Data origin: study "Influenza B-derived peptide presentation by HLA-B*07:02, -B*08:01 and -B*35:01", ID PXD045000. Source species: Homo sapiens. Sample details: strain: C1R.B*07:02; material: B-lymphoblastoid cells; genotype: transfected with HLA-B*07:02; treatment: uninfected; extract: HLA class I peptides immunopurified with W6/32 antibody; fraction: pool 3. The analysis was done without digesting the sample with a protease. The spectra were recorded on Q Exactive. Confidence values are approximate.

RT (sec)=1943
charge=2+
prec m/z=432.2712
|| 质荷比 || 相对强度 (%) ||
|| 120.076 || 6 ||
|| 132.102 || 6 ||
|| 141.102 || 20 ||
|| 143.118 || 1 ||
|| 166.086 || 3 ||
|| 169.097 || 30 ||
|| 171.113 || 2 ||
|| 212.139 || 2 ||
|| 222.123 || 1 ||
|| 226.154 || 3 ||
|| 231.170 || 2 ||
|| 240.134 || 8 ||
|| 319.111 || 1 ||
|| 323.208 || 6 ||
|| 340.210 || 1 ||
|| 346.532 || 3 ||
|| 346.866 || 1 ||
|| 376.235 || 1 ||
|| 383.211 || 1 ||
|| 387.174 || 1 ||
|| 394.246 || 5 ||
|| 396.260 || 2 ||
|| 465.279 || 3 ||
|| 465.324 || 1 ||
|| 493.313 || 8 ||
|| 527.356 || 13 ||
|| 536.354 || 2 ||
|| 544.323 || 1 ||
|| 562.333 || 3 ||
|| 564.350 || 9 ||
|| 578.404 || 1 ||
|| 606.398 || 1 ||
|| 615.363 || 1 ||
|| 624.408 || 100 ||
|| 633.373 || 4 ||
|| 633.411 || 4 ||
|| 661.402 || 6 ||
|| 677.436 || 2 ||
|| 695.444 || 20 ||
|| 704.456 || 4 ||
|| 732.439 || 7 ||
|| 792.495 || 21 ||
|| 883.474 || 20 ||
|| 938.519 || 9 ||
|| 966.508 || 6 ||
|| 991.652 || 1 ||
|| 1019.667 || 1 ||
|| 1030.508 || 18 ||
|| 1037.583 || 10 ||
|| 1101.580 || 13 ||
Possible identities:
- PAAPPKAVL (99%)
Error: +0.2 ppm
Matched intensity: 62%
Bonds covered: 6 of 8
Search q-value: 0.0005
Precursor neutral mass: 862.528 Da
Stretches of unproven order: P1-A2, P5-K6
Peak identities: y1 (132.102) | a2 (141.102) | internal-AV-CO (143.118) | b2 (169.097) | internal-AV (171.113) | a3 (212.139) | b3-H2O (222.123) | internal-PK (226.154) | y2 (231.170) | b3 (240.134) | internal-PPK (323.208) | internal-APPK (394.246) | internal-PKAV (396.260) | internal-PPKAV (493.313) | y5 (527.356) | b6-H2O (544.323) | b6 (562.333) | b7-H2O (615.363) | y6 (624.408) | b7 (633.373) | y7 (695.444) | b8 (732.439)